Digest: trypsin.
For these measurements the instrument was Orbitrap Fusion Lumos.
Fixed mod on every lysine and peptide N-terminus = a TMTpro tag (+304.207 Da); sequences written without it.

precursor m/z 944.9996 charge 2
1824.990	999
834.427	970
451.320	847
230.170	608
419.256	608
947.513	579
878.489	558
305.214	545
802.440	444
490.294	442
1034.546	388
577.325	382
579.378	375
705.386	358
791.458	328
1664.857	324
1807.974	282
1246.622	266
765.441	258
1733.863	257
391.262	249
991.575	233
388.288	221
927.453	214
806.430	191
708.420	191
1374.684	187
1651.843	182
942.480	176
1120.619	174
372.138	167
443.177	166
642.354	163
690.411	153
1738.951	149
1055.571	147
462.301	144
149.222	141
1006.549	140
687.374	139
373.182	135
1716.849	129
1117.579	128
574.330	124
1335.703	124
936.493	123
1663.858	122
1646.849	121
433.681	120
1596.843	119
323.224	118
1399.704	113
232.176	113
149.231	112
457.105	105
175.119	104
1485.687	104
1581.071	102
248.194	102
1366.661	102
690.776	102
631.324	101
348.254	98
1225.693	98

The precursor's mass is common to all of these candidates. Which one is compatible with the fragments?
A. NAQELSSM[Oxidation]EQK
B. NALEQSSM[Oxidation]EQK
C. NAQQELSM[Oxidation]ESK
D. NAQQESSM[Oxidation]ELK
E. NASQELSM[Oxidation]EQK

(E)

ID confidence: 0.99
Explained peaks:
| m/z | ion |
|---|---|
| 834.427 | b5+ |
| 451.320 | y1+ |
| 419.256 | b1+ |
| 947.513 | b6+ |
| 878.489 | y5-CH4SO+ |
| 305.214 | tag ion |
| 490.294 | b2+ |
| 1034.546 | b7+ |
| 577.325 | b3+ |
| 579.378 | y2+ |
| 705.386 | b4+ |
| 791.458 | y4-CH4SO+ |
| 1246.622 | b9-CH4SO+ |
| 391.262 | a1+ |
| 991.575 | y6-CH4SO+ |
| 806.430 | a5+ |
| 708.420 | y3+ |
| 1374.684 | b10-CH4SO+ |
| 942.480 | y5+ |
| 1120.619 | y7-CH4SO+ |
| 690.411 | y3-H2O+ |
| 1055.571 | y6+ |
| 462.301 | a2+ |
| 1006.549 | a7+ |
| 687.374 | b4-H2O+ |
| 1117.579 | b8-CH4SO+ |
| 1335.703 | y9-CH4SO+ |
| 936.493 | parent-NH3++ |
| 1399.704 | y9+ |